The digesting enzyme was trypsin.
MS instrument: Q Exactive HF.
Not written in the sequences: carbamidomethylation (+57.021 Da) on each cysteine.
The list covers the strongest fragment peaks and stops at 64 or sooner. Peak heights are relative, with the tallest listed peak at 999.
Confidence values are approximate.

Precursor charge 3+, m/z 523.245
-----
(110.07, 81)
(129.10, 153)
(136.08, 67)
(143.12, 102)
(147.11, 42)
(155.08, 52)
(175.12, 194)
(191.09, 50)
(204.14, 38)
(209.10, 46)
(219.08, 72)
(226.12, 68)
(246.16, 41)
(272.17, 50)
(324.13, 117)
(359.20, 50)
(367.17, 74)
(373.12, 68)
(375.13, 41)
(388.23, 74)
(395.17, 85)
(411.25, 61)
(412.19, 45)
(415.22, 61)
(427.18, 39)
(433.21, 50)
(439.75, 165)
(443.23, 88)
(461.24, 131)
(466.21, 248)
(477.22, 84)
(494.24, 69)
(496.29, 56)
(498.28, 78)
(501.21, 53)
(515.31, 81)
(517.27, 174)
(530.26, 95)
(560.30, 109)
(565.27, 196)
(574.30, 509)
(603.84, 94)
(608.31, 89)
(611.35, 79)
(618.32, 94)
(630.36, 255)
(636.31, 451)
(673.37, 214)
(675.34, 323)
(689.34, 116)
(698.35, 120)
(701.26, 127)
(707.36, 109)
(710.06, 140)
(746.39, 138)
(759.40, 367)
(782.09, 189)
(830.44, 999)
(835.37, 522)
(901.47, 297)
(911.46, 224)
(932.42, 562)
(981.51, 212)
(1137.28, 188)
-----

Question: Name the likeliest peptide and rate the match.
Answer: GIADHAAPCDVEQGK [99%]

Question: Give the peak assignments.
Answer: 110.07 = imm(H), 129.10 = y1-H2O, 143.12 = a2, 147.11 = y1, 204.14 = y2, 324.13 = internal-ADH, 373.12 = internal-PCD, 395.17 = internal-ADHA, 443.23 = y4-H2O, 461.24 = y4, 494.24 = b5, 560.30 = y5, 565.27 = b6, 608.31 = a7, 636.31 = b7, 675.34 = y6, 835.37 = y7, 932.42 = y8

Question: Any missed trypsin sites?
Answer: None present.

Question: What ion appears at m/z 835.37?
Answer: mz=835.37; ion=y7; description=the last 7 residues (CDVEQGK), charge 1+